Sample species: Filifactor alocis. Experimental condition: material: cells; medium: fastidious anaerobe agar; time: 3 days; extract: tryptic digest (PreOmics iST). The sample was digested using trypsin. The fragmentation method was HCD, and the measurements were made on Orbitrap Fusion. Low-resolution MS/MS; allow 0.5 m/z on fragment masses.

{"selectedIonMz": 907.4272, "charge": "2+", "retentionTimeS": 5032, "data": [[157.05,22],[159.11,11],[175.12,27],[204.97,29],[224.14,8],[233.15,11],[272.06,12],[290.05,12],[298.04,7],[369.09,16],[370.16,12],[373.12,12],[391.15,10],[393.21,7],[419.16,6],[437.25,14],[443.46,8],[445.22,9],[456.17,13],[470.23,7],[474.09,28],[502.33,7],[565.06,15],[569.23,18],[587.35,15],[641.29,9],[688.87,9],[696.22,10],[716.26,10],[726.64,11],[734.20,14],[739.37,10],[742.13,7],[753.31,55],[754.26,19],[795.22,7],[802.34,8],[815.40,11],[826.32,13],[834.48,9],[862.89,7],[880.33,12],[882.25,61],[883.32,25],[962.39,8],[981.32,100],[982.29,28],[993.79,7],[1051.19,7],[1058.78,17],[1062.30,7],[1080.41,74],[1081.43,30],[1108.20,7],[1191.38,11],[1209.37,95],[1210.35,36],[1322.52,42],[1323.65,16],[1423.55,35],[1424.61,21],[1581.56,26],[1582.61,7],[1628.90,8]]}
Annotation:
ion	m/z
y1 +R	175.12
y3 +FD	437.25
y4 +Q	565.06
y5 +M	696.22
y6 +G	753.31
y7 +E	882.25
y8 +V	981.32
y9 +V	1080.41
y10 +E	1209.37
y11 +L	1322.52
y12 +T	1423.55
y14 +GT	1581.56
b2 +TM	233.15
b4 +GT	391.15
b7 +TLE	734.20
y1-H2O	157.05
y3-H2O	419.16
y9-H2O	1062.30
y10-H2O	1191.38
b4-H2O	373.12
b5-H2O	474.09
b7-H2O	716.26
a2	204.97
y2-H2O or b3-H2O	272.06
y2 or b3	290.05
y6 isotope	754.26
y7 isotope	883.32
y8 isotope	982.29
y9 isotope	1081.43
y10 isotope	1210.35
y11 isotope	1323.65
y12 isotope	1424.61
y14 isotope	1582.61
Interpretation: TMGTTLEVVEGMQFDR
Posterior probability: 0.99
PTMs: none; Chemical formula: C76H124N20O27S2; Precursor mass error: +0.7 ppm; Matched intensity: 75%; Cleavages seen: 12 of 15; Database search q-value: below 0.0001; Protein match: Chaperonin GroEL (groEL, D6GT67); Organism: Filifactor alocis